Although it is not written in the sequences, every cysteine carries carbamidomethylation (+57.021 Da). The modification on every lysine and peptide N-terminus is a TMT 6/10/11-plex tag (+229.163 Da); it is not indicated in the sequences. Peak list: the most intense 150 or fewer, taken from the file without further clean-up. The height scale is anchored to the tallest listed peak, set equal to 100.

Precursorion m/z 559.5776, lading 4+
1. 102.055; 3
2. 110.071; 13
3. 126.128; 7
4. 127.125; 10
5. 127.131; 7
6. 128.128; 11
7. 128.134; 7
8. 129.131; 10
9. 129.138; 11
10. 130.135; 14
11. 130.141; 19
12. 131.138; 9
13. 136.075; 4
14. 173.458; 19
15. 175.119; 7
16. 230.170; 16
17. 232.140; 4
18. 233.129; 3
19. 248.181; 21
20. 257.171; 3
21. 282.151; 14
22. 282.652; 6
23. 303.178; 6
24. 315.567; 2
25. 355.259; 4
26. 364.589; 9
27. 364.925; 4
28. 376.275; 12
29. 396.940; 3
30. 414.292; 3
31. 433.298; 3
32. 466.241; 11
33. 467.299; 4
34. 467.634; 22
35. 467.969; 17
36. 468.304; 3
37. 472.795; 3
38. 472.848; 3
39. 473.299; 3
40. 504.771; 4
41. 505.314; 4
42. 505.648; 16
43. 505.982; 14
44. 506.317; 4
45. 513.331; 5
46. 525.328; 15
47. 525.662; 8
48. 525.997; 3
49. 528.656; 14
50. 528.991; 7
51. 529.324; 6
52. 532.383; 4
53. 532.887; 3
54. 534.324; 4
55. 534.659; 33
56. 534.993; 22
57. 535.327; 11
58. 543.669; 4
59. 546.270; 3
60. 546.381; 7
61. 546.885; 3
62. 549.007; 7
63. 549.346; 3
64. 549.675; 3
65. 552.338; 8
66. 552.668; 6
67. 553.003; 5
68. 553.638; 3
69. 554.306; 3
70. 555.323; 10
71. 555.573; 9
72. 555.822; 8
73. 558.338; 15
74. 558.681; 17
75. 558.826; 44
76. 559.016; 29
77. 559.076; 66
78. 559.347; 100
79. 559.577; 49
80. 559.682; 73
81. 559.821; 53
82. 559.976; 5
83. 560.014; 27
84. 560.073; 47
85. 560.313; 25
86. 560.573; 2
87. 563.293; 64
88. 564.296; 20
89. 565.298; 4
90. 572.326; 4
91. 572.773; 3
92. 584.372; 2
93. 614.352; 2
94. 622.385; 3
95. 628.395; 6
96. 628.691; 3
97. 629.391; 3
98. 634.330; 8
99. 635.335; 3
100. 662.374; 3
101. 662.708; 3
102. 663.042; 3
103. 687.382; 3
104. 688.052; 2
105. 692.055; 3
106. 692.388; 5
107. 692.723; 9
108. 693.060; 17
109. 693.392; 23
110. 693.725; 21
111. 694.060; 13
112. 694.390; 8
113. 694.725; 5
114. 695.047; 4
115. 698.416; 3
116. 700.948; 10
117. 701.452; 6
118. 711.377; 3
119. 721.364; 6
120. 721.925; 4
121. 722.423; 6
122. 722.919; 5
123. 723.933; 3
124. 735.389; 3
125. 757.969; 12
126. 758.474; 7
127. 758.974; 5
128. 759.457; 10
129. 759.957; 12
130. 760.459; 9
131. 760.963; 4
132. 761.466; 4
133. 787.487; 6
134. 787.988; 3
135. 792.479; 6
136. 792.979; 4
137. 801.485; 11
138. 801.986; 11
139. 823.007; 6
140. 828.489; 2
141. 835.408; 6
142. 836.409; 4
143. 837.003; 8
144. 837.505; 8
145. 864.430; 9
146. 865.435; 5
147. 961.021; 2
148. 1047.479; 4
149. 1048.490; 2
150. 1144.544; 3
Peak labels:
126.13 → reporter ion
127.13 → reporter ion
127.13 → reporter ion
128.13 → reporter ion
128.13 → reporter ion
129.13 → reporter ion
129.14 → reporter ion
130.14 → reporter ion
130.14 → reporter ion
131.14 → reporter ion
136.08 → imm(Y)
175.12 → y1+
230.17 → tag ion
282.15 → y5++
282.65 → y5++ M+1
303.18 → y3+
315.57 → b2+++
364.59 → b3+++
364.93 → b3+++ M+1
396.94 → b4+++
466.24 → y4+
467.63 → b6+++
467.97 → b6+++ M+1
468.30 → b6+++ M+2
472.85 → b2++
505.65 → b7+++
505.98 → b7+++ M+1
506.32 → b7+++ M+2
534.66 → b8+++
534.99 → b8+++ M+1
535.33 → b8+++ M+2
546.27 → y5-NH3+
546.38 → b3++
546.89 → b3++ M+1
555.32 → prec-NH3++++
555.57 → prec-NH3++++ M+1
555.82 → prec-NH3++++ M+2
559.58 → prec++++
563.29 → y5+
564.30 → y5+ M+1
565.30 → y5+ M+2
572.77 → y11++
634.33 → y6+
635.34 → y6+ M+1
700.95 → b6++
701.45 → b6++ M+1
721.36 → y7+
757.97 → b7++
758.47 → b7++ M+1
758.97 → b7++ M+2
792.48 → b8-H2O++
792.98 → b8-H2O++ M+1
801.49 → b8++
801.99 → b8++ M+1
828.49 → b9-NH3++
835.41 → y8+
836.41 → y8+ M+1
837.00 → b9++
837.51 → b9++ M+1
1047.48 → y10+
1048.49 → y10+ M+1
1144.54 → y11+
Ranked matches:
#1 KKFPPDNSAPYGAR, 0.99
Monoisotopic mass: 2234.2780 Da
Mass error: +1.5 ppm
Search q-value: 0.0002
Protein: Fructose-1,6-bisphosphatase 1 (FBP1, P09467)
Neutral mass: 2234.281 Da
Residues whose order the peaks leave open: K1-K2, P5-D6, G12-A13

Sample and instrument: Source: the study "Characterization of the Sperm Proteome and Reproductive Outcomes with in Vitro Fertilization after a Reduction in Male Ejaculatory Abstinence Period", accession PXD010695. The biological source of the sample is Homo sapiens. Conditions of this sample: material: sperm from semen; clinical group: normal. Digestion enzyme: trypsin. Fragmentation was carried out by HCD, with Orbitrap Fusion as the instrument.